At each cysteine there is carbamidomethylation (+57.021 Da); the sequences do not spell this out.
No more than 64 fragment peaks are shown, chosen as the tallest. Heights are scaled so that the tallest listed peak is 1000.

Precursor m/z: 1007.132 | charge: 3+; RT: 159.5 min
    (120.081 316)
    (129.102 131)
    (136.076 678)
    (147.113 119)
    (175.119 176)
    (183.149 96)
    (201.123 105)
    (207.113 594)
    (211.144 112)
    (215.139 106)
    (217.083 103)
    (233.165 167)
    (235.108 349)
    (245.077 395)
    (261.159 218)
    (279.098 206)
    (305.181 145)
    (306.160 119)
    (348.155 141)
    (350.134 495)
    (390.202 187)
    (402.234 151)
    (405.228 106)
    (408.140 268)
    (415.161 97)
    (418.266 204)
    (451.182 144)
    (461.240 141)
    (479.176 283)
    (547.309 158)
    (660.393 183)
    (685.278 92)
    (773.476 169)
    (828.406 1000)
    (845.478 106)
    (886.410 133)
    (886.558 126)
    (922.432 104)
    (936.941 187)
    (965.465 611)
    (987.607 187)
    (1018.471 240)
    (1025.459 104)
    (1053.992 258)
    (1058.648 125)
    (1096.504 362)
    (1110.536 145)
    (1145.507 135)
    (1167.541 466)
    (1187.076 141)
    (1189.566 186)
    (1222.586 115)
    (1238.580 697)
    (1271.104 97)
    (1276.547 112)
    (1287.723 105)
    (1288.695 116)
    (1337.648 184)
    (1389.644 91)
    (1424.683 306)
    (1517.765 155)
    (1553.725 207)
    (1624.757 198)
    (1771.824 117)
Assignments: 120.081 immonium F | 136.076 immonium Y | 175.119 y1 | 207.113 a2 | 215.139 int(TL) | 217.083 int(ES) | 235.108 b2 | 245.077 int(DE) | 279.098 int(YD) | 306.160 y2 | 348.155 int(FAE) | 350.134 b3 | 405.228 y3 | 408.140 int(YDE) | 451.182 a4 | 479.176 b4 | 828.406 y6 | 886.410 y15++ | 936.941 y16++ | 965.465 y7 | 1018.471 y17++ | 1053.992 y18++ | 1096.504 y8 | 1110.536 y19++ | 1167.541 y9 | 1189.566 y21++ | 1238.580 y10 | 1271.104 y22++ | 1337.648 y11 | 1424.683 y12 | 1553.725 y13 | 1624.757 y14 | 1771.824 y15
Matches:
- AYDEYGTLAYTFAESVAAMHPYYVMR (confidence 0.90)
Calculated mass: 3018.3568 Da
Matched intensity: 70%
Order taken from the database: A1-Y2, G6-T7, P21-Y23

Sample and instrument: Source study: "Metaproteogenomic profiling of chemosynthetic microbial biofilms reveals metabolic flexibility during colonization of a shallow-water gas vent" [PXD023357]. Proteolytic enzyme: trypsin.